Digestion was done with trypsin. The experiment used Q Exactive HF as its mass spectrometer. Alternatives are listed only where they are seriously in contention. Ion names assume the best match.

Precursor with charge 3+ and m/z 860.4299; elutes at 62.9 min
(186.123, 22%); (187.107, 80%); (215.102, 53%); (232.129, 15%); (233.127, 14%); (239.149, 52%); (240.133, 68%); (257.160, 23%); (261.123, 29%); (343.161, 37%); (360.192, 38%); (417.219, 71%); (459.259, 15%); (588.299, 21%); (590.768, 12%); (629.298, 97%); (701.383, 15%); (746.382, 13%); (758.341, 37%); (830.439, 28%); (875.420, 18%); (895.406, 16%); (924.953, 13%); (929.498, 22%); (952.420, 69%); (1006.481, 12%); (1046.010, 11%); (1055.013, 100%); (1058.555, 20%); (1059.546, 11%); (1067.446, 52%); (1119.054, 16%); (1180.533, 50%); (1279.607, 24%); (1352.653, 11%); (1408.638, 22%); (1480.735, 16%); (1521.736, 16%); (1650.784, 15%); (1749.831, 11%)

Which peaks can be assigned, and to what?
417.219 (y4), 629.298 (y6 +PD), 758.341 (y7 +E), 895.406 (y8 +H), 952.420 (y9 +G), 1067.446 (y10 +D), 1180.533 (y11 +L), 590.768 (y11++), 1279.607 (y12 +V), 1408.638 (y13 +E), 1521.736 (y14 +L), 1650.784 (y15 +E), 1749.831 (y16 +V), 875.420 (y16++), 924.953 (y17++ +V), 1006.481 (y18++ +Y), 1055.013 (y19++ +P), 1119.054 (y20++ +K), 215.102 (b2 +DV), 343.161 (b3 +Q), 830.439 (b7), 929.498 (b8 +V), 1058.555 (b9 +E), 1046.010 (y19-H2O++), 187.107 (a2), 233.127 (internal PY-CO), 257.160 (internal QK), 261.123 (internal PY), 360.192 (internal PYV), 459.259 (internal PYVV), 588.299 (internal PYVVE), 701.383 (internal PYVVEL)

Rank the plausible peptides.
DVQKPYVVELEVLDGHEPDGGQR
Confidence: firm